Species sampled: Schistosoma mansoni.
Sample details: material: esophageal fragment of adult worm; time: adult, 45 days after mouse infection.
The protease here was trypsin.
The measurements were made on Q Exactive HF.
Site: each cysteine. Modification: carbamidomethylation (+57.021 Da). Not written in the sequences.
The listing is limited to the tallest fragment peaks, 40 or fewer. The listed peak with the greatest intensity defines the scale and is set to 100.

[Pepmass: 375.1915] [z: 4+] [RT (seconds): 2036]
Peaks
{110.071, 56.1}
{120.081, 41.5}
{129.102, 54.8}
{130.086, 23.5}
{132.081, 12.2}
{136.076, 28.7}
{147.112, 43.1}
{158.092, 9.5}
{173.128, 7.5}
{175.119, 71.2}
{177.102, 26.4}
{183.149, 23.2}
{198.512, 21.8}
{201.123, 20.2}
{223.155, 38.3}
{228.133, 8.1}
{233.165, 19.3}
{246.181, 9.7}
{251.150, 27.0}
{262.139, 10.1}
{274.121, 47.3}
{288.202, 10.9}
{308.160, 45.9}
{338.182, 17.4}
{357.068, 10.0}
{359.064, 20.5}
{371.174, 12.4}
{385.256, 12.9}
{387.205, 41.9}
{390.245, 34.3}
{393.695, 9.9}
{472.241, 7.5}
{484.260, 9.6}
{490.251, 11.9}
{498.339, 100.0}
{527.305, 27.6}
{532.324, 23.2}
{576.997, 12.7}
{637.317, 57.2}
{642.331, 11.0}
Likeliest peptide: ICLPIDGSDHSKR (almost certain)
PTMs: only the fixed ones | Explained intensity: 31% | Backbone bonds with an ion: 8 of 12 | Source protein: Usp domain-containing protein (A0A5K4FGW4) | Residues: 10-22 | Organism: Schistosoma mansoni | Neutral mass: 1496.737 Da | Order taken from the database: I1-C2, I5-D6, G7-S8, S11-K12
Explained peaks: immonium H at 110.071 | y1-NH3 at 158.092 | y1 at 175.119 | b2 at 274.121 | internal-CLP at 371.174 | b3 at 387.205 | y3 at 390.245 | y7++ at 393.695 | b4 at 484.260 | y4 at 527.305 | y5 at 642.331